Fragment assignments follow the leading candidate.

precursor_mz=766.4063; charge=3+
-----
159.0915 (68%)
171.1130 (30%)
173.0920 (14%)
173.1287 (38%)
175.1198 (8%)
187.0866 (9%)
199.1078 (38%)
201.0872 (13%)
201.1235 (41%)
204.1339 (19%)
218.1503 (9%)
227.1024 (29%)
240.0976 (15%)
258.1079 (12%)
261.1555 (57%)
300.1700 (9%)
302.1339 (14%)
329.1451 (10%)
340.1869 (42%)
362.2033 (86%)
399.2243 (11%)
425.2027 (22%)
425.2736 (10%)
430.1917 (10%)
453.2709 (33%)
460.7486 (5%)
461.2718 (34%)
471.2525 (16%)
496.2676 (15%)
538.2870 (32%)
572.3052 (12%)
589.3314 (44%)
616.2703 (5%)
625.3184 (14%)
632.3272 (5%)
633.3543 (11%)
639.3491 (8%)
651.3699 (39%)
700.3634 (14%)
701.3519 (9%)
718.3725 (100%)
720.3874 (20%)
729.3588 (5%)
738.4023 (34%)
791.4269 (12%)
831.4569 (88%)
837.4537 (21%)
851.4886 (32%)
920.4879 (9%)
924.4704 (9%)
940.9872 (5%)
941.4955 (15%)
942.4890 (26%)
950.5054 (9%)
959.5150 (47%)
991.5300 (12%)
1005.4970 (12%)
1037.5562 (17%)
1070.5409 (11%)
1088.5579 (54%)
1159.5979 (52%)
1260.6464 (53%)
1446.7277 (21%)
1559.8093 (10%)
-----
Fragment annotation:
159.0915	W immonium
171.1130	internal PT-28
173.0920	y4-17^2
173.1287	a2
199.1078	internal PT
201.0872	internal AE
201.1235	b2
204.1339	y2
227.1024	internal PE
240.0976	internal EQ-18
258.1079	internal EQ
261.1555	y3
300.1700	internal LW
302.1339	internal TAE
329.1451	internal AEQ
340.1869	internal PEI
362.2033	y4
399.2243	b4
425.2027	internal PTPE
430.1917	internal TAEQ
453.2709	internal PEIL
461.2718	y5
471.2525	y9-18^2
538.2870	internal PTPEI
572.3052	y6-17
589.3314	y6
625.3184	b6
639.3491	internal PEILW
651.3699	internal PTPEIL
700.3634	y7-18
701.3519	y7-17
718.3725	y7
720.3874	b7-18
738.4023	b7
831.4569	y8
851.4886	b8
940.9872	y17-18^2
942.4890	y9-17
959.5150	y9
1070.5409	y10-18
1088.5579	y10
1159.5979	y11
1260.6464	y12
1446.7277	y13
1559.8093	y14
ID: ISPTPEILWTAEQLEQVTGGK
Probability correct: 0.99
Other contenders: none in contention
Elemental formula: C103H165N25O34; Calculated mass: 2296.1951 Da; Error: +0.9 ppm; Backbone bonds with an ion: 16 of 20; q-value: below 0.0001; From protein: Mur ligase, middle domain protein (Pden_2407, A1B4Q1); Residues: 529-549; Species: Paracoccus denitrificans

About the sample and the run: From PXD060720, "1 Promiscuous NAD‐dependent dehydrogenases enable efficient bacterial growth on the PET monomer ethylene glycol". The sample was obtained from Paracoccus denitrificans SD1. Conditions of this sample: material: cells. Proteolysis was carried out with trypsin. The fragmentation method was HCD, and the measurements were made on Orbitrap Exploris 480.